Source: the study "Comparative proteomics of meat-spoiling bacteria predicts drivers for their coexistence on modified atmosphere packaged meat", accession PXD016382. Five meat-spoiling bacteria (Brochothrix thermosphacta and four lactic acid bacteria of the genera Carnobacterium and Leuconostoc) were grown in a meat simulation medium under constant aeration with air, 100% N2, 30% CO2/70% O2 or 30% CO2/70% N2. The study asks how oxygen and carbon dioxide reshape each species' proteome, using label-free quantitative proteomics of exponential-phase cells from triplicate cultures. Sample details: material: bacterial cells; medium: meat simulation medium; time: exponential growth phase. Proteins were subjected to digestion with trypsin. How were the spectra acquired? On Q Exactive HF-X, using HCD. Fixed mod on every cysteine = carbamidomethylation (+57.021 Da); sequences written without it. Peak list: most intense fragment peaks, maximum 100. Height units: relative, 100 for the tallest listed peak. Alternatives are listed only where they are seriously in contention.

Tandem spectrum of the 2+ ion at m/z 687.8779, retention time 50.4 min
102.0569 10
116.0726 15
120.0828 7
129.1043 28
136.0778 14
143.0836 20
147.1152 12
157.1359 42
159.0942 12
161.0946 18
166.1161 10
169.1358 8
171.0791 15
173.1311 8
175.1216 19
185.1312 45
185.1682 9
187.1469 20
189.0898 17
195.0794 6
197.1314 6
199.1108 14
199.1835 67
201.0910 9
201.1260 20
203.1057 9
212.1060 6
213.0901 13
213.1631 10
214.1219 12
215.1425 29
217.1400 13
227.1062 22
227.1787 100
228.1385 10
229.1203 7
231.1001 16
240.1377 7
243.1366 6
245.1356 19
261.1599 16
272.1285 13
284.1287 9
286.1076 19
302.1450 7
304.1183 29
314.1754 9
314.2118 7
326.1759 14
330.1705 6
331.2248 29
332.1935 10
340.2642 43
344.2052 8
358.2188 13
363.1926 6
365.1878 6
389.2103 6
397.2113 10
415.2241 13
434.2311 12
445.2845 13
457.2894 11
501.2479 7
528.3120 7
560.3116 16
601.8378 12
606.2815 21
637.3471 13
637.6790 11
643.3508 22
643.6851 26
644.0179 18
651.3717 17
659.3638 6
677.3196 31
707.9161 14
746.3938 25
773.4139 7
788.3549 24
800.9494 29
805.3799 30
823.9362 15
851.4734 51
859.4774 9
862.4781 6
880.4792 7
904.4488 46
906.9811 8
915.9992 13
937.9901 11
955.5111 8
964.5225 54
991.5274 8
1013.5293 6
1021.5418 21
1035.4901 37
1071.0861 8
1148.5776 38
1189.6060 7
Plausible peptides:
1. ILLMVQAGDATDK	99%
Modified residues: none
Chemical formula: C59H103N15O20S
Theoretical neutral mass: 1373.7225 Da
Error: +13.7 ppm
Matched intensity: 31%
Taxon: Brochothrix thermosphacta
Precursor neutral mass: 1373.741 Da
Stretches of unproven order: G8-D9, T11-D12
Assignments:
mz,ion
227.1787,b(2)+
199.1835,a(2)+
904.4488,y(9)+
340.2642,b(3)+
1148.5776,y(11)+
1035.4901,y(10)+
677.3196,y(7)+
805.3799,y(8)+
129.1043,y(1)-H2O+
788.3549,y(8)-NH3+
606.2815,y(6)+
358.2188,int. LLM
147.1152,y(1)+
434.2311,y(4)+
457.2894,int. LLMV
344.2052,int. LMV
363.1926,y(3)+